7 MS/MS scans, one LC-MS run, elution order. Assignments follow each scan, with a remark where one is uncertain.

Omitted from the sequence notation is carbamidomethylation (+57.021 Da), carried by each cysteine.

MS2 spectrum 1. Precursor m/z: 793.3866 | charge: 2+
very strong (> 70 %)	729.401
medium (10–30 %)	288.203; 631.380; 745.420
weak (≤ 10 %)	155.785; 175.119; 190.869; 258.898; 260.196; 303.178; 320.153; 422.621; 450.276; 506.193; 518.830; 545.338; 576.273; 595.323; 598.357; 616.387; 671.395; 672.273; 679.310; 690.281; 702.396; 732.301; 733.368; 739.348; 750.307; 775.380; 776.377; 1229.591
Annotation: none
Call: unassigned

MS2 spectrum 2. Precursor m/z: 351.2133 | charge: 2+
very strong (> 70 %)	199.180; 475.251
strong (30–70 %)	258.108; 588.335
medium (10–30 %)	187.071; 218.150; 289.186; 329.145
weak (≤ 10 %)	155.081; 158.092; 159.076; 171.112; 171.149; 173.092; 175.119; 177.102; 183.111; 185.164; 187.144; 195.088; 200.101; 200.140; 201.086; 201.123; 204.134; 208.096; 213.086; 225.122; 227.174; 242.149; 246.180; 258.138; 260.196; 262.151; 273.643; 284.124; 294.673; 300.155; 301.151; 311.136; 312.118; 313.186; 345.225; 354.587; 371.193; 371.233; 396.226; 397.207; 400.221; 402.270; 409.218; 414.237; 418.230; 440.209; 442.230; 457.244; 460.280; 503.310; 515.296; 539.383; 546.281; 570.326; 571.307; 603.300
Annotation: {"159.076": "GE-CO internal", "171.112": "IG internal", "173.092": "EA-CO internal", "187.071": "GE internal", "199.180": "a2", "200.140": "y2-H2O", "201.086": "EA internal", "201.123": "y2-NH3", "218.150": "y2", "227.174": "b2", "258.108": "GEA internal", "289.186": "y3", "294.673": "y6++", "300.155": "IGE internal", "329.145": "GEAA internal", "371.193": "IGEA internal", "400.221": "y4-H2O", "418.230": "y4", "457.244": "y5-H2O", "475.251": "y5", "570.326": "y6-H2O", "571.307": "y6-NH3", "588.335": "y6"}
Call: LIGEAAK, very likely
Formula: C31H56N8O10
Calculated mass: 700.4119 Da
Mass error: +0.2 ppm
Intensity explained: 76%

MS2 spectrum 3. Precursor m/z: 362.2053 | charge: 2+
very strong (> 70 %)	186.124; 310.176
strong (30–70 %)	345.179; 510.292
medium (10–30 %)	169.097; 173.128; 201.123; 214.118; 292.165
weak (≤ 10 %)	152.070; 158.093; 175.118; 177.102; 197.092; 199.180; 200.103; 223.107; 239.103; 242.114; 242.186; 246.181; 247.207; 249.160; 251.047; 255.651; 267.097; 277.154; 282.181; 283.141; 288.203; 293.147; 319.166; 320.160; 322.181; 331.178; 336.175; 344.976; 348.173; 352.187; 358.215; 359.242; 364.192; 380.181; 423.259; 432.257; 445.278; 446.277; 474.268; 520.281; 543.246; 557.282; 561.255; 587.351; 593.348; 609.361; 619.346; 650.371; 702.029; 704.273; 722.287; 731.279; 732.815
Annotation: none
Call: unidentified

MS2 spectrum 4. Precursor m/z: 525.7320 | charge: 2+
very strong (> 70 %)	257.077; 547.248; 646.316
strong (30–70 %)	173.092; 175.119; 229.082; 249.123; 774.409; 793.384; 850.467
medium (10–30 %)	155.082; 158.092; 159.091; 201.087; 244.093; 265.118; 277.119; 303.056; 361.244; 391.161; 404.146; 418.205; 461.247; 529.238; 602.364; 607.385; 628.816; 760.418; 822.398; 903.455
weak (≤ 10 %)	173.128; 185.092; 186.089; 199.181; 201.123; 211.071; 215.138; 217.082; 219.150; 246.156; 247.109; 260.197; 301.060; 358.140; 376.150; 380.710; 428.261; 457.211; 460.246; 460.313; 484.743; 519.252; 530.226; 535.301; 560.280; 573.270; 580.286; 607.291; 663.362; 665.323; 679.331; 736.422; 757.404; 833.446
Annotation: none
Call: no confident match

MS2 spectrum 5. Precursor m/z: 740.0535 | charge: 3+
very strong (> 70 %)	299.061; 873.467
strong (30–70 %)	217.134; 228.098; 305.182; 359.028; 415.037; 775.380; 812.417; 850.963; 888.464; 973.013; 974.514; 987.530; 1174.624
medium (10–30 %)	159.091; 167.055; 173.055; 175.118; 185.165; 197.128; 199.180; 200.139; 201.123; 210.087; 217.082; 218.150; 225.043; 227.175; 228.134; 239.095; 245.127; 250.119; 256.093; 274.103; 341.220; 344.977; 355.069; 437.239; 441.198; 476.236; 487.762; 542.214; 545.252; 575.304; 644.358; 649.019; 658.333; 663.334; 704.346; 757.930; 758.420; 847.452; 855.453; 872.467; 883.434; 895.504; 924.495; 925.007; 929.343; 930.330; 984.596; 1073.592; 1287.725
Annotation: none
Call: unknown

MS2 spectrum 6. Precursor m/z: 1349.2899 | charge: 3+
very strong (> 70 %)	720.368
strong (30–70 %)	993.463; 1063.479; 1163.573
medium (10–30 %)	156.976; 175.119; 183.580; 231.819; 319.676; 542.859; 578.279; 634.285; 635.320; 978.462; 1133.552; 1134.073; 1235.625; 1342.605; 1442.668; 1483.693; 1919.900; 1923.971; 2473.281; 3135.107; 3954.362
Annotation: none
Call: no peptide assigned

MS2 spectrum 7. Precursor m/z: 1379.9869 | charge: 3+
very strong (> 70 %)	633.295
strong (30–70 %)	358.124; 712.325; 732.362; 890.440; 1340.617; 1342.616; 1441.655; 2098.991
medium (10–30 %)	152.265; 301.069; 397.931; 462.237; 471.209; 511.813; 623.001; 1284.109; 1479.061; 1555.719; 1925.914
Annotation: none
Call: not identified

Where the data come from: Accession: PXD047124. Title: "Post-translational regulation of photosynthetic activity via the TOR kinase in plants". Sample from Nicotiana benthamiana. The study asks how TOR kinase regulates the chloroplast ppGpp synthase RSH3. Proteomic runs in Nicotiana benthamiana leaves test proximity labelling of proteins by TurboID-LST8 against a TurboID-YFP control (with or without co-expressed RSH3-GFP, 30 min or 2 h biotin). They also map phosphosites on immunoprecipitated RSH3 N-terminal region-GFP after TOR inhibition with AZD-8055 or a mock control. Conditions of this sample: material: leaf; treatment: biotin labelling; time: 30 min; extract: streptavidin enrichment of biotinylated proteins. The protease here was trypsin. Precursors were fragmented using HCD; instrument: Q Exactive.